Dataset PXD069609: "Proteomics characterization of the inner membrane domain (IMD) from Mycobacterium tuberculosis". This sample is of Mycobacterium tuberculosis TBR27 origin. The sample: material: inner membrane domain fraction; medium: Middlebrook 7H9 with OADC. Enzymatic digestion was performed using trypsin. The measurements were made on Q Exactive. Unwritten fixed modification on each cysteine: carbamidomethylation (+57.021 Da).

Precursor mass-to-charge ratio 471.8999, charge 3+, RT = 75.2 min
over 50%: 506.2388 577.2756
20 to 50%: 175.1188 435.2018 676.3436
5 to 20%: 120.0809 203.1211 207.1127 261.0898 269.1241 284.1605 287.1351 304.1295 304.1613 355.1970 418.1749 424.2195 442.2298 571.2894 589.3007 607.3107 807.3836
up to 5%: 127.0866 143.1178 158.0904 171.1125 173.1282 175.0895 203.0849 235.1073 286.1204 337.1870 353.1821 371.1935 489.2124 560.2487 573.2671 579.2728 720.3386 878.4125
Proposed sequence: FSSLTAMVAAMER, 99%
Modifications: none; Calculated monoisotopic mass: 1412.6792 Da; Intensity explained: 82%
Peak identities:
120.0809  imm. F
143.1178  VA-CO internal
158.0904  y1-NH3
171.1125  VA internal
175.0895  AM-CO internal
175.1188  y1
203.0849  AM internal
207.1127  a2
235.1073  b2
261.0898  ME internal
287.1351  y2-NH3
304.1295  b3-H2O
304.1613  y2
418.1749  y3-NH3
435.2018  y3
489.2124  y4-NH3
506.2388  y4
560.2487  y5-NH3
577.2756  y5
589.3007  b6-H2O
607.3107  b6
676.3436  y6
720.3386  b7-H2O
807.3836  y7